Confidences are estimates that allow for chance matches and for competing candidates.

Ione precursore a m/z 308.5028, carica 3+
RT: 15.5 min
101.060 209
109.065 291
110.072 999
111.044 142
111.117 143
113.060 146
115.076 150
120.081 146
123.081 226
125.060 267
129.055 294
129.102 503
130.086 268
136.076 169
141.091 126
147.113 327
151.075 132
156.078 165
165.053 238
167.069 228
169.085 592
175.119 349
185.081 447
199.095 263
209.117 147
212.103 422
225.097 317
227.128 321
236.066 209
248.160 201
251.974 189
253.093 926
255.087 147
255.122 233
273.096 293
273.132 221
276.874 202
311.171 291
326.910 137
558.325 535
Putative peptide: LDHPNVTK
P(correct): 0.90
Lower-ranked matches: none
Chemical formula: C40H66N12O13
Calculated mass: 922.4872 Da
Error: -0.7 ppm
Bonds covered: 3 of 7
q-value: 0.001
Precursor neutral mass: 922.487 Da
Order taken from the database: L1-H3, P4-V6
Peak annotations: 110.072 Imm-H, 129.102 y1-H2O, 130.086 y1-NH3, 147.113 y1, 248.160 y2, 311.171 int(PNV), 558.325 y5

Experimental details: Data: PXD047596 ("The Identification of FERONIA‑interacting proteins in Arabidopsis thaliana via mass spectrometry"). Source organism: Arabidopsis thaliana. Digestion: trypsin. Instrument = Q Exactive HF-X; fragmentation = HCD.